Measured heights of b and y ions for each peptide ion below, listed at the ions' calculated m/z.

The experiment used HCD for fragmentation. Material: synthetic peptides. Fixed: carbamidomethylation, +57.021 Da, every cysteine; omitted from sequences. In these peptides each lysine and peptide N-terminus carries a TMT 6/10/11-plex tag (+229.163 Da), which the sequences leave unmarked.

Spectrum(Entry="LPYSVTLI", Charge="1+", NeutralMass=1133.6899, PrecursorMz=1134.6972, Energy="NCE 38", peaks=[(245.19, 4, "y2"), (343.25, 100, "b1"), (440.31, 13, "b2"), (603.37, 17, "b3"), (690.40, 34, "b4"), (789.47, 13, "b5"), (890.52, 12, "b6"), (1003.60, 3, "b7")])

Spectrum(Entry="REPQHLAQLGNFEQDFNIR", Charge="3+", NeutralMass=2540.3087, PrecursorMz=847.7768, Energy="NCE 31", peaks=[(175.12, 20, "y1"), (288.20, 5, "y2"), (370.72, 4, "b4++"), (386.27, 7, "b1"), (439.25, 39, "b5++"), (495.79, 57, "b6++"), (515.31, 11, "b2"), (531.31, 49, "b7++"), (549.31, 37, "y4"), (595.34, 100, "b8++"), (651.88, 52, "b9++"), (664.34, 7, "y5"), (680.39, 25, "b10++"), (737.41, 30, "b11++"), (740.43, 8, "b4"), (792.40, 22, "y6"), (810.94, 14, "b12++"), (875.47, 12, "b13++"), (877.48, 12, "b5"), (901.45, 7, "y15++"), (921.44, 18, "y7"), (939.49, 10, "b14++"), (990.57, 5, "b6"), (997.01, 37, "b15++"), (1014.01, 5, "y17++"), (1061.61, 6, "b7"), (1068.51, 17, "y8"), (1127.56, 17, "b17++"), (1182.55, 17, "y9"), (1184.11, 10, "b18++"), (1239.58, 58, "y10"), (1352.66, 27, "y11"), (1480.72, 11, "y12"), (1551.76, 19, "y13")])

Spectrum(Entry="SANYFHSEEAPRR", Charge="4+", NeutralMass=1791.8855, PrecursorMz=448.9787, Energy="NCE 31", peaks=[(175.12, 20, "y1"), (214.64, 2, "y3++"), (250.16, 26, "y4++"), (314.68, 9, "y5++"), (317.20, 5, "b1"), (327.83, 31, "y8+++"), (376.86, 8, "y9+++"), (379.20, 6, "y6++"), (388.24, 15, "b2"), (422.72, 73, "y7++"), (428.27, 5, "y3"), (431.21, 3, "y10+++"), (469.23, 1, "y11+++"), (475.24, 5, "b6++"), (491.25, 100, "y8++"), (499.31, 5, "y4"), (502.28, 81, "b3"), (518.76, 3, "b7++"), (540.27, 1, "b12+++"), (564.78, 29, "y9++"), (583.28, 5, "b8++"), (628.35, 2, "y5"), (646.31, 6, "y10++"), (647.80, 7, "b9++"), (665.35, 58, "b4"), (703.33, 2, "y11++"), (738.85, 2, "y12++"), (757.40, 2, "y6"), (812.41, 24, "b5"), (844.43, 6, "y7")])

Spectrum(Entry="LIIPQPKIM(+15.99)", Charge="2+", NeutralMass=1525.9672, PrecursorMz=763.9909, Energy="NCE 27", peaks=[(343.25, 27, "b1"), (456.34, 40, "b2"), (479.78, 5, "y6++"), (536.33, 2, "y7++"), (569.42, 100, "b3"), (624.93, 13, "b7++"), (666.48, 2, "b4"), (681.47, 44, "b8++"), (733.45, 15, "y4"), (794.53, 11, "b5"), (958.56, 61, "y6"), (1071.64, 14, "y7"), (1184.73, 9, "y8")])

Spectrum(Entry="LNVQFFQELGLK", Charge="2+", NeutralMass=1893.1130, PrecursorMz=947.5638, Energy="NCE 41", peaks=[(343.25, 50, "b1"), (376.28, 56, "y1"), (457.30, 100, "b2"), (489.36, 17, "y2"), (546.38, 42, "y3"), (556.37, 44, "b3"), (659.47, 26, "y4"), (684.42, 66, "b4"), (788.51, 14, "y5"), (831.49, 31, "b5"), (916.57, 9, "y6"), (978.56, 14, "b6"), (1063.63, 12, "y7"), (1106.62, 12, "b7"), (1210.70, 7, "y8"), (1235.66, 14, "b8"), (1338.76, 3, "y9"), (1348.75, 4, "b9"), (1405.77, 4, "b10"), (1437.83, 1, "y10"), (1551.87, 2, "y11")])

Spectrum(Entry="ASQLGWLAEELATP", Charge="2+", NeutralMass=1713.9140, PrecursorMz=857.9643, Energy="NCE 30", peaks=[(116.07, 14, "y1"), (217.12, 31, "y2"), (516.30, 9, "b3"), (629.38, 22, "b4"), (686.40, 32, "b5"), (872.48, 100, "b6"), (985.57, 83, "b7"), (1056.60, 49, "b8"), (1185.65, 20, "b9"), (1314.69, 47, "b10"), (1427.77, 22, "b11"), (1498.81, 12, "b12")])

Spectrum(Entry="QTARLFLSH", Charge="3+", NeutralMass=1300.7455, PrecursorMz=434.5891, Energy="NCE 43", peaks=[(120.08, 28, "imm F"), (156.08, 100, "y1"), (243.11, 15, "y2"), (343.71, 48, "b4++"), (356.19, 2, "y3"), (358.23, 21, "b1"), (400.25, 9, "b5++"), (459.28, 24, "b2"), (473.79, 13, "b6++"), (530.31, 17, "b3"), (686.41, 1, "b4"), (799.50, 2, "b5"), (944.53, 2, "y8"), (946.57, 3, "b6")])

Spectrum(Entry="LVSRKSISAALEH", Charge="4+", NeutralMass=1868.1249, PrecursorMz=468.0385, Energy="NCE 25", peaks=[(156.08, 36, "y1"), (285.12, 2, "y2"), (491.32, 7, "b10+++"), (529.01, 16, "b11+++"), (529.35, 13, "b3"), (572.03, 100, "b12+++"), (627.31, 1, "y6"), (736.47, 2, "b10++")])

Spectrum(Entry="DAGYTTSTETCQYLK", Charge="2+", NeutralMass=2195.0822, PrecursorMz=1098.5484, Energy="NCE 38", peaks=[(345.20, 100, "b1"), (376.28, 89, "y1"), (416.23, 35, "b2"), (473.26, 57, "b3"), (489.36, 47, "y2"), (636.32, 54, "b4"), (652.42, 30, "y3"), (737.37, 32, "b5"), (780.48, 12, "y4"), (838.41, 18, "b6"), (925.45, 15, "b7"), (926.45, 4, "y14++"), (940.51, 11, "y5"), (1026.49, 8, "b8"), (1041.56, 15, "y6"), (1155.54, 20, "b9"), (1170.60, 5, "y7"), (1256.58, 8, "b10"), (1271.65, 4, "y8"), (1358.68, 4, "y9"), (1416.61, 5, "b11"), (1459.73, 4, "y10"), (1544.67, 5, "b12"), (1560.78, 5, "y11"), (1707.74, 3, "b13")])

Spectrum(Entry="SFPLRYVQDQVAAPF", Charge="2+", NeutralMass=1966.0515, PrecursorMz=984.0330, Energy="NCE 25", peaks=[(263.14, 27, "y2"), (334.18, 5, "y3"), (464.27, 2, "b2"), (632.34, 1, "y6"), (668.37, 10, "b9++"), (732.40, 4, "b10++"), (781.93, 12, "b11++"), (817.45, 31, "b12++"), (852.97, 100, "b13++"), (901.49, 3, "b14++"), (1092.64, 1, "b7"), (1335.73, 2, "b9"), (1503.80, 1, "y13"), (1562.85, 2, "b11"), (1633.89, 2, "b12"), (1704.93, 6, "b13")])

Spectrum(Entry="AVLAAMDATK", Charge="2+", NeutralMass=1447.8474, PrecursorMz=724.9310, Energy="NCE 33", peaks=[(301.21, 67, "b1"), (376.28, 37, "y1"), (400.28, 83, "b2"), (477.32, 23, "y2"), (513.36, 64, "b3"), (548.36, 100, "y3"), (584.40, 60, "b4"), (655.43, 40, "b5"), (663.39, 27, "y4"), (786.47, 15, "b6"), (794.43, 36, "y5"), (865.47, 52, "y6"), (901.50, 55, "b7"), (936.50, 49, "y7"), (972.54, 11, "b8"), (1049.59, 45, "y8"), (1073.59, 11, "b9"), (1148.65, 26, "y9")])

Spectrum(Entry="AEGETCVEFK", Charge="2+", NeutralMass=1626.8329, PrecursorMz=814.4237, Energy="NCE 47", peaks=[(301.21, 100, "b1"), (376.28, 54, "y1"), (430.25, 80, "b2"), (487.27, 40, "b3"), (523.34, 34, "y2"), (616.31, 57, "b4"), (652.39, 14, "y3"), (717.36, 22, "b5"), (751.46, 4, "y4"), (877.39, 21, "b6"), (911.49, 3, "y5"), (976.46, 4, "b7"), (1105.50, 4, "b8")])

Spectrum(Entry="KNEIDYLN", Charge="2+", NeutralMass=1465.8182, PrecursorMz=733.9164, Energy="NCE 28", peaks=[(133.06, 4, "y1"), (246.14, 5, "y2"), (409.21, 1, "y3"), (472.30, 10, "b4++"), (529.82, 100, "b5++"), (587.43, 2, "b1"), (611.35, 69, "b6++"), (667.89, 86, "b7++"), (830.51, 1, "b3"), (943.60, 1, "b4"), (1058.62, 3, "b5"), (1221.69, 2, "b6")])

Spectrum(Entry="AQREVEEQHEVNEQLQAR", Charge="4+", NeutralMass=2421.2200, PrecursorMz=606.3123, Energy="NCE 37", peaks=[(175.12, 9, "y1"), (246.16, 6, "y2"), (293.19, 2, "b3++"), (301.21, 1, "b1"), (357.71, 2, "b4++"), (374.21, 11, "y3"), (407.24, 2, "b5++"), (429.27, 1, "b2"), (446.23, 37, "b9+++"), (471.76, 8, "b6++"), (487.30, 17, "y4"), (489.25, 61, "b10+++"), (522.27, 15, "b11+++"), (536.29, 28, "b7++"), (560.28, 11, "b12+++"), (600.31, 100, "b8++"), (603.30, 9, "b13+++"), (612.31, 2, "y10++"), (615.36, 15, "y5"), (645.98, 2, "b14+++"), (668.84, 20, "b9++"), (733.37, 10, "b10++"), (744.40, 9, "y6"), (782.90, 2, "b11++"), (839.92, 2, "b12++"), (858.44, 21, "y7"), (904.44, 1, "b13++"), (957.51, 11, "y8"), (968.47, 2, "b14++"), (1071.56, 2, "b7"), (1086.55, 4, "y9"), (1199.62, 2, "b8")])